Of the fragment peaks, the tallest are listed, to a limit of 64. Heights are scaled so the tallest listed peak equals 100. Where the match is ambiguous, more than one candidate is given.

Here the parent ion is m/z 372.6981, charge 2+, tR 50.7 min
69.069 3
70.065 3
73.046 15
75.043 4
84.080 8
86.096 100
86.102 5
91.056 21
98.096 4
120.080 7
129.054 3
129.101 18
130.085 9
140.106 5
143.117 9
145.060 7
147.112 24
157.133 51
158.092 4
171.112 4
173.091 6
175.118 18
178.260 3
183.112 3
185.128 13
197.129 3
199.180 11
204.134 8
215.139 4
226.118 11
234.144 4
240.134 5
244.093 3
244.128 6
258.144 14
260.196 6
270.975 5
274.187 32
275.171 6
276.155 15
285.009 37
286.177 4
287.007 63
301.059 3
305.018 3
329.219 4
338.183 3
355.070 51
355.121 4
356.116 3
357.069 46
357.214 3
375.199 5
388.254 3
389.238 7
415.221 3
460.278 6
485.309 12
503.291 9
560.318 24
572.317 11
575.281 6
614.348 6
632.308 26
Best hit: SGDPLAGK
Confidence in the match: 0.99
Backbone bonds with an ion: 6 of 7 | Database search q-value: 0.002 | Measured neutral mass: 743.382 Da | Order taken from the database: S1-G2
Peak assignments:
69.069 3 unknown
70.065 3 immonium P
73.046 15 unknown
75.043 4 unknown
84.080 8 immonium K-17
86.096 100 immonium L/I
86.102 5 unknown
91.056 21 unknown
98.096 4 unknown
120.080 7 unknown
129.054 3 unknown
129.101 18 y1-18
130.085 9 y1-17
140.106 5 unknown
143.117 9 unknown
145.060 7 b2
147.112 24 y1
157.133 51 unknown
158.092 4 unknown
171.112 4 unknown
173.091 6 unknown
175.118 18 unknown
178.260 3 unknown
183.112 3 unknown
185.128 13 unknown
197.129 3 unknown
199.180 11 unknown
204.134 8 y2
215.139 4 unknown
226.118 11 unknown
234.144 4 unknown
240.134 5 unknown
244.093 3 unknown
244.128 6 unknown
258.144 14 y3-17
260.196 6 unknown
270.975 5 unknown
274.187 32 unknown
275.171 6 y3
276.155 15 unknown
285.009 37 unknown
286.177 4 unknown
287.007 63 unknown
301.059 3 unknown
305.018 3 unknown
329.219 4 unknown
338.183 3 unknown
355.070 51 unknown
355.121 4 unknown
356.116 3 unknown
357.069 46 unknown
357.214 3 unknown
375.199 5 unknown
388.254 3 y4
389.238 7 unknown
415.221 3 unknown
460.278 6 unknown
485.309 12 y5
503.291 9 unknown
560.318 24 unknown
572.317 11 unknown
575.281 6 unknown
614.348 6 unknown
632.308 26 unknown

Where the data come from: Sample conditions: organism: Saccharomyces cerevisiae. Proteolysis: trypsin. The data were collected using HCD fragmentation.